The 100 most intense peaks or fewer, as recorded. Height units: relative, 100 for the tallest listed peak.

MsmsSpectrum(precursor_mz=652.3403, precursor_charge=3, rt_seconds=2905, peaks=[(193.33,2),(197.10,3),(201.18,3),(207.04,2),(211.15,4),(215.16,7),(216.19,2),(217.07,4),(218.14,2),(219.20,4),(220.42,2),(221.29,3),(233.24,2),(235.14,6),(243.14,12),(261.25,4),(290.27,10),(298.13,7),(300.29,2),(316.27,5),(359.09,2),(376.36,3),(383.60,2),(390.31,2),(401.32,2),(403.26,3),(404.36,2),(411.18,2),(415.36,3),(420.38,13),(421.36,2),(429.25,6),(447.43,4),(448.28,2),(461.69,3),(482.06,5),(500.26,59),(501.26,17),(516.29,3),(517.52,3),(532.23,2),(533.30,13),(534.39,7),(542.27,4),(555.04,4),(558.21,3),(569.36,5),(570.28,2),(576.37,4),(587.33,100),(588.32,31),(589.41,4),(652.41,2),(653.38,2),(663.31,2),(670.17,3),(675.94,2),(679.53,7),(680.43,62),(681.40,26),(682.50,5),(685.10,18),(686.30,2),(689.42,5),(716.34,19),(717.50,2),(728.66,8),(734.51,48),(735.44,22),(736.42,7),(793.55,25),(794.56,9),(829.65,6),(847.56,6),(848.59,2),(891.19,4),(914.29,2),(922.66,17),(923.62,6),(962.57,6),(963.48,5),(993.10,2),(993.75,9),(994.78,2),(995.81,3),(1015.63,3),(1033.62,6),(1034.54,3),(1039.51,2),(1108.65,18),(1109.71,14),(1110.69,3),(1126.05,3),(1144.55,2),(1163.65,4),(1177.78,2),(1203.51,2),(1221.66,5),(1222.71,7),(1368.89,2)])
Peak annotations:
290.27,y2 +DR
403.26,y3 +L
500.26,y4 +P
587.33,y5 +S
734.51,y6 +M[+15.9949]
847.56,y7 +L
962.57,y8 +D
1033.62,y9 +A
517.52,y9++
420.38,b1 +[+304.2054]-D
533.30,b2 +L
680.43,b3 +F
793.55,b4 +I
922.66,b5 +E
993.75,b6 +A
1108.65,b7 +D
1221.66,b8 +L
1368.89,b9 +M[+15.9949]
685.10,b9++
569.36,y5-H2O
716.34,y6-H2O
421.36,b1 iso1
501.26,y4 iso1
570.28,y5-H2O iso1
588.32,y5 iso1
681.40,b3 iso1
717.50,y6-H2O iso1
735.44,y6 iso1
794.56,b4 iso1
848.59,y7 iso1
923.62,b5 iso1
994.78,b6 iso1
1034.54,y9 iso1
1109.71,b7 iso1
First choice: [+304.2054]-DLFIEADLM[+15.9949]SPLDR
Probability: 99%
Also possible: none close
PTMs: an iTRAQ 8-plex tag on the N-terminus and oxidation on M9; Calculated mass: 1954.0024 Da; Matched intensity: 71%; Bonds covered: 12 of 13; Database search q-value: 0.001; Observed mass: 1953.999 Da; Residues the ladder does not order: D13-R14

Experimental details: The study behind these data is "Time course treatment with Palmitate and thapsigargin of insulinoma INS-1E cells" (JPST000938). Sample: Rattus rattus. Experimental condition: material: INS-1E insulinoma cells; strain: INS-1E. Cleavage enzyme: trypsin. Spectra from LTQ Orbitrap Velos, fragmentation method CID. Low-resolution MS/MS; allow 0.5 m/z on fragment masses.